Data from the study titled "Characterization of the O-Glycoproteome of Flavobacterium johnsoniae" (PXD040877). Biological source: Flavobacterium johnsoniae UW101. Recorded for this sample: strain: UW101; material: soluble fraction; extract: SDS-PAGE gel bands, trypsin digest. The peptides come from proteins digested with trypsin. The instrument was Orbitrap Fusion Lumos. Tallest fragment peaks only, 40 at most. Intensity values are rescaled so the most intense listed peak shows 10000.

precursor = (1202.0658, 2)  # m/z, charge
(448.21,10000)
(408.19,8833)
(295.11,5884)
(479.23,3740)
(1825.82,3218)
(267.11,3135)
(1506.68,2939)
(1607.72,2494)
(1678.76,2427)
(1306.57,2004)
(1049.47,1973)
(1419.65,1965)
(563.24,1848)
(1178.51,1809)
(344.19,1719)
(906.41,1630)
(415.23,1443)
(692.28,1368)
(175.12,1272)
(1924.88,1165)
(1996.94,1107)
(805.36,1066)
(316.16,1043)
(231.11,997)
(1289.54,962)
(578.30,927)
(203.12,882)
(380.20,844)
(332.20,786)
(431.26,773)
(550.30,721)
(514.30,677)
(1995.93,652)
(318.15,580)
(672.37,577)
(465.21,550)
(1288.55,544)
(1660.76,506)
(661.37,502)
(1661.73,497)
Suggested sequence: M(ox)FLAVFATSLQEE(me)TLEDGSER
Probability: 0.90
Modifications: oxidation on M1 and methylation on E13
Formula: C104H163N25O38S
Theoretical neutral mass: 2402.1312 Da
Intensity explained: 95%
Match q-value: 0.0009
Source protein: Glycine--tRNA ligase (glyQS, A5FLU2)
Residues: 380-400
Species: Flavobacterium johnsoniae
Marked peaks: y_1 175.12, y_4 448.21, y_5 563.24, y_6 692.28, y_7 805.36, y_8 906.41, y_9 1049.47, y_10 1178.51, y_11 1306.57, y_12 1419.65, y_13 1506.68, y_14 1607.72, y_15 1678.76, y_16 1825.82, y_17 1924.88, y_18 1995.93, b_2 295.11, b_3 408.19, b_4 479.23, b_5 578.30, y_11-18 1288.55, y_11-17 1289.54, y_15-18 1660.76, y_15-17 1661.73, b_2-64 231.11, b_3-64 344.19, b_4-64 415.23, b_5-64 514.30, b_6-64 661.37, a_2 267.11, a_3 380.20, a_5 550.30, internal FLA 332.20, internal FLAV 431.26, y_18 iso1 1996.94